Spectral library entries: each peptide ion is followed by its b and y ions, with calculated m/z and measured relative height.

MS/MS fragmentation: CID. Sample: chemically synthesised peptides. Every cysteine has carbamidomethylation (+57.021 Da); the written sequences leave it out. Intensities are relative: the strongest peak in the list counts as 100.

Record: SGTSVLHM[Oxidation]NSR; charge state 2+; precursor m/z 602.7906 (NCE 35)
175.12 3 y1
246.11 5 b3
262.15 9 y2
330.65 7 y5^2+
333.14 2 b4
376.19 14 y3
387.19 11 y6^2+
415.20 5 b8^2+
432.21 7 b5
436.72 5 y7^2+
472.22 3 b9^2+
480.24 26 y8^2+
515.73 2 b10^2+
523.23 37 y4
530.76 23 y9^2+
545.29 16 b6
559.27 16 y10^2+
660.29 100 y5
682.35 25 b7
773.37 93 y6
829.39 11 b8
872.44 13 y7
943.43 5 b9
959.47 7 y8
1030.46 9 b10
1060.52 1 y9
1117.54 1 y10

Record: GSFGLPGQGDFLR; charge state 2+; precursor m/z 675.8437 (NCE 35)
288.20 1 y2
292.13 1 b3
349.15 2 b4
368.19 1 y6^2+
435.27 3 y3
445.23 9 y8^2+
462.23 18 b5
501.77 2 y9^2+
530.28 1 y10^2+
550.30 1 y4
559.29 2 b6
603.82 7 y11^2+
607.32 4 y5
616.31 1 b7
647.33 1 y12^2+
735.38 1 y6
744.37 2 b8
792.40 2 y7
801.39 1 b9
889.45 100 y8
916.42 1 b10
1002.54 2 y9
1059.56 3 y10
1063.48 1 b11
1176.57 1 b12
1206.63 1 y11

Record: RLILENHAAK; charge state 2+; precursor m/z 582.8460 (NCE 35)
218.15 7 y2
270.19 1 b2
289.19 9 y3
313.21 2 b5^2+
335.17 1 y6^2+
370.23 2 b6^2+
383.28 3 b3
391.71 1 y7^2+
426.25 10 y4
438.76 39 b7^2+
448.25 3 y8^2+
474.27 61 b8^2+
496.36 12 b4
504.80 12 y9^2+
509.79 100 b9^2+
540.29 22 y5
625.40 12 b5
669.33 2 y6
739.45 15 b6
876.51 14 b7
947.54 24 b8
1008.58 8 y9
1018.58 17 b9

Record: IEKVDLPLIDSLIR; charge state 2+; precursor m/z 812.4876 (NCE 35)
243.13 1 b2
288.20 1 y2
371.23 4 b3
398.23 1 b7^2+
401.29 1 y3
415.26 1 y7^2+
463.79 1 y8^2+
470.30 18 b4
488.32 14 y4
511.32 1 b9^2+
520.33 1 y9^2+
585.32 14 b5
603.35 9 y5
612.35 1 b11^2+
627.38 1 y11^2+
668.89 1 b12^2+
691.42 54 y12^2+
698.41 39 b6
716.43 4 y6
725.43 1 b13^2+
755.95 7 y13^2+
795.46 2 b7
829.51 3 y7
908.55 3 b8
926.57 100 y8
1021.63 6 b9
1039.65 27 y9
1136.66 9 b10
1154.68 54 y10
1223.69 1 b11
1253.75 28 y11
1336.77 1 b12
1381.84 3 y12
1449.86 2 b13
1510.88 1 y13

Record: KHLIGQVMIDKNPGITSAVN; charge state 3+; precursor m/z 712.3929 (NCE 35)
232.13 3 y2
266.16 1 b2
275.18 1 b5^2+
303.17 1 y3
339.21 1 b6^2+
379.25 1 b3
388.74 1 b7^2+
390.20 1 y4
454.26 3 b8^2+
491.25 9 y5
492.33 3 b4
500.77 1 y10^2+
510.80 7 b9^2+
549.35 2 b5
558.29 1 y11^2+
568.32 4 b10^2+
604.33 2 y6
614.83 3 y12^2+
632.37 9 b11^2+
661.35 4 y7
677.41 3 b6
680.35 7 y13^2+
689.39 15 b12^2+
737.91 3 b13^2+
758.40 12 y8
766.42 5 b14^2+
776.48 2 b7
793.91 1 y15^2+
822.97 46 b15^2+
872.45 4 y9
873.49 19 b16^2+
878.97 2 y17^2+
907.52 3 b8
917.01 10 b17^2+
935.51 3 y18^2+
952.52 84 b18^2+
1000.54 1 y10
1002.06 100 b19^2+
1004.04 7 y19^2+
1020.60 2 b9
1115.57 2 y11
1135.63 1 b10
1228.65 1 y12
1263.72 1 b11
1359.69 1 y13
1377.77 1 b12

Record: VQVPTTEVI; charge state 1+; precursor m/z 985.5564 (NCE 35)
327.20 1 b3
360.21 1 y3
424.26 1 b4
461.26 1 y4
525.30 1 b5
562.31 1 y5
626.35 8 b6
659.36 100 y6
755.39 49 b7
758.43 28 y7
854.46 100 b8
886.49 1 y8